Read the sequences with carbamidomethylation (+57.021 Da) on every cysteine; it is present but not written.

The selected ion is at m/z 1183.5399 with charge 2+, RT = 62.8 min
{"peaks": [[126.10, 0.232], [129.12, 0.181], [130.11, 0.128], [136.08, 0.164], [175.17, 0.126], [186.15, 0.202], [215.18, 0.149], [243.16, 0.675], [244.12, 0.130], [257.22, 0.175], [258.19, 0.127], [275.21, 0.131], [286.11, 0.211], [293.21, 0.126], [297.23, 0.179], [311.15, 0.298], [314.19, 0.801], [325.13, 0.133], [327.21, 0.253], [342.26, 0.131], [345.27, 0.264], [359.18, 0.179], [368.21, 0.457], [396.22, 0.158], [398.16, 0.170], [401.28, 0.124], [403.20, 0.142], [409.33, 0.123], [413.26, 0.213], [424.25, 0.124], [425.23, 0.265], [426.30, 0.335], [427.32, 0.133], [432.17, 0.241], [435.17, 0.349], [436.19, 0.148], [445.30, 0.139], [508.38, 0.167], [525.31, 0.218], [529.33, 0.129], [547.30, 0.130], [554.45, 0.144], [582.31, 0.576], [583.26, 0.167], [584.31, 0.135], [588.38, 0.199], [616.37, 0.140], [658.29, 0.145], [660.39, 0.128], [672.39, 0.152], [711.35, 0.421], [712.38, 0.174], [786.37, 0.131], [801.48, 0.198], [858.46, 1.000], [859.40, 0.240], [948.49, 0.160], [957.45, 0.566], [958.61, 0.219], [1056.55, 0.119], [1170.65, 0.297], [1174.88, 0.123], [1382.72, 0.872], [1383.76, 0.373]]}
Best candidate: GANAVGYTSYPDNVVFEFCQK - 99%
Modifications: only the fixed ones
Formula: C106H152N26O34S
Precursor error: -1.4 ppm
Bonds covered: 13 of 20
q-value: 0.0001
Protein: Pyruvate carboxylase (A0A913X010)
Position in protein: 662-682
Precursor neutral mass: 2365.065 Da
Order not shown by the fragments: G1-A2, G6-Y10, P11-D12, Q20-K21
Peak identities:
* 129.12 = b2+
* 136.08 = immonium Y
* 215.18 = a3+
* 243.16 = b3+
* 257.22 = y2-H2O+
* 275.21 = y2+
* 286.11 = a4+
* 297.23 = b4-NH3+
* 314.19 = b4+
* 396.22 = b5-NH3+
* 413.26 = b5+
* 435.17 = y3+
* 582.31 = y4+
* 583.26 = y4+ isotope
* 616.37 = b7-NH3+
* 711.35 = y5+
* 712.38 = y5+ isotope
* 858.46 = y6+
* 859.40 = y6+ isotope
* 957.45 = y7+
* 958.61 = y7+ isotope
* 1056.55 = y8+
* 1170.65 = y9+
* 1174.88 = prec-H2O++
* 1382.72 = y11+
* 1383.76 = y11+ isotope

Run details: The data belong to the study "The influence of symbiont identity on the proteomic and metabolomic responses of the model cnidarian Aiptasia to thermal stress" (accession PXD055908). The analysed material came from Exaiptasia diaphana. Sample conditions: material: host tissue fraction (symbionts removed). Protein cleavage by trypsin. Which instrument and fragmentation? Orbitrap Fusion Lumos and HCD. MS2 resolution: low (0.5 m/z tolerance).